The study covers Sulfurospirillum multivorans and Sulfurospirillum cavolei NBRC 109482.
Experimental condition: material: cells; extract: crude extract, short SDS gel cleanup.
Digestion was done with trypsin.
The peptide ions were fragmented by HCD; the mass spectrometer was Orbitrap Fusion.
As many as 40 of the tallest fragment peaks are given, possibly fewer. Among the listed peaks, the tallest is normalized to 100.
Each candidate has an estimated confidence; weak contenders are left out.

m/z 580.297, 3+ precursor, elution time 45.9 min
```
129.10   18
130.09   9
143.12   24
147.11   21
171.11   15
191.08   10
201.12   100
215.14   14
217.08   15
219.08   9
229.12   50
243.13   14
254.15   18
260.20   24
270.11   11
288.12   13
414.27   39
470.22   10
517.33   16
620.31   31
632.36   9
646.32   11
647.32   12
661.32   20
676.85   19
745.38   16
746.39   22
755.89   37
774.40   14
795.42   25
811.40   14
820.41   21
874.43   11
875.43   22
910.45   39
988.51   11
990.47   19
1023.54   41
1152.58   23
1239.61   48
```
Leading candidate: VEGTLSELDYDKELK [secure]
Explained intensity: 68% | Taxon: Sulfurospirillum multivorans | Precursor neutral mass: 1737.869 Da
Peak labels: 129.10 is y1-18 | 130.09 is y1-17 | 147.11 is y1 | 201.12 is a2 | 215.14 is int(TL) | 217.08 is int(SE) | 229.12 is b2 | 243.13 is int(EL) | 260.20 is y2 | 270.11 is int(EGT-18) | 288.12 is int(EGT) | 517.33 is y4 | 620.31 is y10(2+) | 632.36 is y5 | 676.85 is y11(2+) | 755.89 is y13(2+) | 795.42 is y6 | 811.40 is y14-18(2+) | 820.41 is y14(2+) | 910.45 is y7 | 1023.54 is y8 | 1152.58 is y9 | 1239.61 is y10